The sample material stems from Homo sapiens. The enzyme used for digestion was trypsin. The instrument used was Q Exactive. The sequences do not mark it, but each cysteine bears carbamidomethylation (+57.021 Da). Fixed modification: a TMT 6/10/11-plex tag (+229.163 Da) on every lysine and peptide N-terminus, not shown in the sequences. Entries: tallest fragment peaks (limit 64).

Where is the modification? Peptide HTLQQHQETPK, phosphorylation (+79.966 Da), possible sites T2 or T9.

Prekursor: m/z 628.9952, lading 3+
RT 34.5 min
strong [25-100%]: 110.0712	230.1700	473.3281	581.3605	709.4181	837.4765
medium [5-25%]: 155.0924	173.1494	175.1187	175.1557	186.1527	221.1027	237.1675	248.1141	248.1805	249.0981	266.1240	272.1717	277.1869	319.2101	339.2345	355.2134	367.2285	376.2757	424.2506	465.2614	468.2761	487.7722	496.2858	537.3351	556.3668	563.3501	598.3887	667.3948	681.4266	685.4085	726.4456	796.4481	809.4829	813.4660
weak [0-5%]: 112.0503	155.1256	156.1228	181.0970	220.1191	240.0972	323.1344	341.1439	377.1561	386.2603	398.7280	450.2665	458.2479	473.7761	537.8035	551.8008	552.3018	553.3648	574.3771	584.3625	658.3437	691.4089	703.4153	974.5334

The answer is T9, corresponding to HTLQQHQET(ph)PK. Judged by b3 at 581.3605, b4 at 709.4181 and b5 at 837.4765, the fit is to T9 and not to T2.

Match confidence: 99%
Peak assignments: 110.0712 immonium H; 230.1700 tag ion; 237.1675 y2^2; 266.1240 int. QH; 339.2345 a1; 355.2134 b4^2; 367.2285 b1; 376.2757 y1; 450.2665 b2-18; 468.2761 b2; 473.3281 y2; 487.7722 b6^2; 551.8008 b7^2; 552.3018 b7^2 isotope; 553.3648 a3; 556.3668 y3-98; 563.3501 b3-18; 581.3605 b3; 681.4266 a4; 685.4085 y4-98; 691.4089 b4-18; 709.4181 b4; 809.4829 a5; 813.4660 y5-98; 837.4765 b5; 974.5334 b6